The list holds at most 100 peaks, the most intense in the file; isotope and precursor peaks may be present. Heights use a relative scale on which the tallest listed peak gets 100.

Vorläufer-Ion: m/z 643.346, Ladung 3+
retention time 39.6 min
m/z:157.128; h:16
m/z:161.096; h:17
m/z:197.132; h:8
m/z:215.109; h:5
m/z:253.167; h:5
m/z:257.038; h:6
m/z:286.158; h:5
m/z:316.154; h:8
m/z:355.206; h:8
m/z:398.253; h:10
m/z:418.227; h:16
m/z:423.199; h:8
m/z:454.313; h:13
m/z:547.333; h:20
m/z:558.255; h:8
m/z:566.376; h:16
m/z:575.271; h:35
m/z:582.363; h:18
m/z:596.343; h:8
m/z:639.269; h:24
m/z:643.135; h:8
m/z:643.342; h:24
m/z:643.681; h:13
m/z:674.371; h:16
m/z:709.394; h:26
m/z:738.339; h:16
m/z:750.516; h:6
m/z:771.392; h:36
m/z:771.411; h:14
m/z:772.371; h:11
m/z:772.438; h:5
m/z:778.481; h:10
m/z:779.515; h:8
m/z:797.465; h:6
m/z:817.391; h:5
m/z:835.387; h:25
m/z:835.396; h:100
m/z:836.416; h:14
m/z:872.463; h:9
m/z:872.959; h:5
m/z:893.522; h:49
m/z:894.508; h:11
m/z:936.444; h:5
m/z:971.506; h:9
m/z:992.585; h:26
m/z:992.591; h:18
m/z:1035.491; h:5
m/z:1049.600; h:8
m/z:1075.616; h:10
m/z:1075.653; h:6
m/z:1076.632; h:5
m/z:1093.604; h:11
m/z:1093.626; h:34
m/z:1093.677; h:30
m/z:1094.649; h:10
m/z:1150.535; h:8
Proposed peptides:
* ALLRQPVDVTPVWM(ox)MR, 0.55
* ALLRQPVDVTPVWMM(ox)R, 0.45
Protein match: Uroporphyrinogen decarboxylase (hemE, Q8X6X5) | Taxon: Escherichia coli | Precursor neutral mass: 1927.016 Da
Fragment annotation (best match):
int LRQ 398.253
b4 454.313
y4-CH4SO 575.271
b5 582.363
y4 639.269
p+++ 643.342
p+++ iso1 643.681
y5 738.339
y6-CH4SO 771.392
b7 778.481
y6 835.396
y14++ 872.463
y14++ iso1 872.959
b8 893.522
y7 936.444
y8-CH4SO 971.506
b9 992.591
y8 1035.491
b10-H2O 1075.616
b10 1093.626
y9 1150.535

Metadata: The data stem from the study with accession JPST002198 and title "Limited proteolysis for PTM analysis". Proteins were subjected to digestion with trypsin. Spectra were acquired on TripleTOF 5600.